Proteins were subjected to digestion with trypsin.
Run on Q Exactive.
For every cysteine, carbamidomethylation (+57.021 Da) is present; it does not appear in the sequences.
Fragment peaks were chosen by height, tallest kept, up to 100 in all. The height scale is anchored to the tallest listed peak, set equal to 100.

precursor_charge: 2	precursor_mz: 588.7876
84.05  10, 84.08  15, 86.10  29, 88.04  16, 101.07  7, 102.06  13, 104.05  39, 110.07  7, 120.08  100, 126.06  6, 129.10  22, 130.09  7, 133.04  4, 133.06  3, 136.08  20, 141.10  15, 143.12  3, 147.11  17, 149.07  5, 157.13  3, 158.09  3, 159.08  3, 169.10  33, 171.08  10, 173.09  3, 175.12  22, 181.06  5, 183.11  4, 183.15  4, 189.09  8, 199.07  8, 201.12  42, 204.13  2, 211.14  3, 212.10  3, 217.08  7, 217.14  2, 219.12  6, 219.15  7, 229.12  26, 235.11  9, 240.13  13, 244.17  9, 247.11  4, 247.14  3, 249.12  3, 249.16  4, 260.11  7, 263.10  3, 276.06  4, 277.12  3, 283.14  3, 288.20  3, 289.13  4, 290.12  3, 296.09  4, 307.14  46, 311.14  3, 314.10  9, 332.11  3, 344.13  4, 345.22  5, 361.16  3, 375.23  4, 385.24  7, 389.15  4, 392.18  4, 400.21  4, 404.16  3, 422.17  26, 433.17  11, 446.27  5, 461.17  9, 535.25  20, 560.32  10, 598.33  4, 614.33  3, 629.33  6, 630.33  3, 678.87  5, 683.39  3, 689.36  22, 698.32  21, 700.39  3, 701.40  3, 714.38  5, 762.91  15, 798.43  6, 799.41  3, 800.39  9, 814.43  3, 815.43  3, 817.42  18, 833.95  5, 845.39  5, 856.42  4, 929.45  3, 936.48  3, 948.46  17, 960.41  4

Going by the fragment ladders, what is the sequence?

Precursor neutral mass is 1175.561 Da (m/z 588.7876, charge state 2+).

y series read C-terminus first; origin at water plus a proton (19.018):
y1 175.12: +156.10 = R
y2 288.20: +113.08 = L/I
y3 375.23: +87.03 = S
y4 446.27: +71.04 = A
y5 560.32: +114.05 = N
y6 689.36: +129.04 = E
y7 817.42: +128.06 = Q
y8 948.46: +131.04 = M
Last y ion to MH+: 228.11 = a mass that would fit D + L/I, or E + V, or M + P

Reading, N- to C-terminus: <228.11>MQENASLR (unresolved stretches are given as masses). I and L are not distinguished.

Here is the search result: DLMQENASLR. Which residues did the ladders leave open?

- DL: calculated 228.111, observed 228.11
Calculated mass 1175.560 Da; observed 1175.561 Da.

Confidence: 0.99
Fragment assignments:
84.05: Imm-E-18
86.10: Imm-L/I
88.04: a1
101.07: Imm-Q
102.06: Imm-E
104.05: Imm-M
158.09: y1-17
175.12: y1
201.12: a2
229.12: b2
288.20: y2
375.23: y3
389.15: internal-MQE
400.21: y7-18^2
446.27: y4
560.32: y5
689.36: y6
799.41: y7-18
800.39: y7-17
817.42: y7
948.46: y8
Probable co-eluting peptide: ESDFYIDCK (2+), giving y1 147.11, b2 217.08, y2 307.14, b3 332.11, y3 422.17, y4 535.25, y5 698.32, y7 960.41